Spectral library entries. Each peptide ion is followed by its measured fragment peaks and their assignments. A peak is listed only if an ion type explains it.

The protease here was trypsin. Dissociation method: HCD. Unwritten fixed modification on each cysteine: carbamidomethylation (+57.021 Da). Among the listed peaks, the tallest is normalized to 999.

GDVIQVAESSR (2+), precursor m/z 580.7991
1. 158.091 <22> "y1-NH3"
2. 173.055 <41> "b2"
3. 175.118 <124> "y1"
4. 185.164 <64> "int VI-CO"
5. 200.138 <14> "int QV-CO"
6. 201.086 <30> "int AE"
7. 213.159 <18> "int VI"
8. 228.133 <17> "int QV"
9. 242.149 <129> "int IQ"
10. 244.128 <128> "a3"
11. 254.115 <19> "b3-H2O"
12. 262.150 <35> "y2"
13. 272.123 <565> "b3"
14. 332.158 <23> "y3-NH3"
15. 341.219 <76> "int VIQ"
16. 349.180 <195> "y3"
17. 357.212 <18> "a4"
18. 379.694 <72> "y7-H2O 2+"
19. 385.209 <80> "b4"
20. 478.226 <156> "y4"
21. 549.262 <645> "y5"
22. 630.323 <27> "y6-H2O"
23. 648.329 <759> "y6"
24. 758.380 <149> "y7-H2O"
25. 759.363 <254> "y7-NH3"
26. 776.387 <999> "y7"
27. 889.469 <248> "y8"
Estimated probability: 0.99

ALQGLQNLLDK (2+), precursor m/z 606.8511
1. 147.113 <237> "y1"
2. 157.134 <886> "a2"
3. 185.129 <365> "b2"
4. 186.087 <102> "int QG"
5. 228.134 <35> "int NL"
6. 242.150 <121> "int LQ"
7. 243.109 <58> "int QN"
8. 262.139 <349> "y2"
9. 299.172 <144> "int LQG"
10. 313.188 <83> "b3"
11. 356.194 <86> "int LQN"
12. 370.207 <115> "b4"
13. 375.224 <256> "y3"
14. 413.214 <35> "int GLQN"
15. 488.308 <150> "y4"
16. 505.785 <518> "y9-H2O 2+"
17. 602.350 <330> "y5"
18. 713.384 <261> "y6-NH3"
19. 730.411 <268> "y6"
20. 843.491 <136> "y7"
21. 900.515 <999> "y8"
22. 1010.568 <67> "y9-H2O"
23. 1011.546 <369> "y9-NH3"
Estimated probability: 0.99

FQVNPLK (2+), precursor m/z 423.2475
1. 147.112 <288> "y1"
2. 259.106 <183> "b2-NH3"
3. 260.197 <118> "y2"
4. 276.134 <495> "b2"
5. 311.171 <111> "int VNP"
6. 325.185 <43> "int NPL"
7. 339.240 <56> "y3-H2O"
8. 357.248 <999> "y3"
9. 471.292 <275> "y4"
10. 489.243 <110> "b4"
11. 570.358 <784> "y5"
12. 681.393 <566> "y6-NH3"
13. 698.417 <227> "y6"
Estimated probability: 0.99

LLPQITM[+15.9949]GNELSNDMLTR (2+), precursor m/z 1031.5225
1. 175.119 <150> "y1"
2. 276.167 <129> "y2"
3. 339.203 <407> "int LPQ"
4. 389.250 <107> "y3"
5. 440.250 <117> "int PQIT"
6. 520.291 <188> "y4"
7. 836.396 <354> "y7"
8. 918.436 <737> "y16 2+"
9. 918.941 <999> "y16 2+ iso1"
10. 949.479 <162> "y8"
11. 1078.532 <152> "y9"
12. 1249.591 <548> "y11"
13. 1332.624 <172> "y12-CH4SO"
14. 1396.627 <365> "y12"
15. 1433.670 <452> "y13-CH4SO"
16. 1497.667 <541> "y13"
17. 1498.670 <581> "y13 iso1"
Estimated probability: 0.99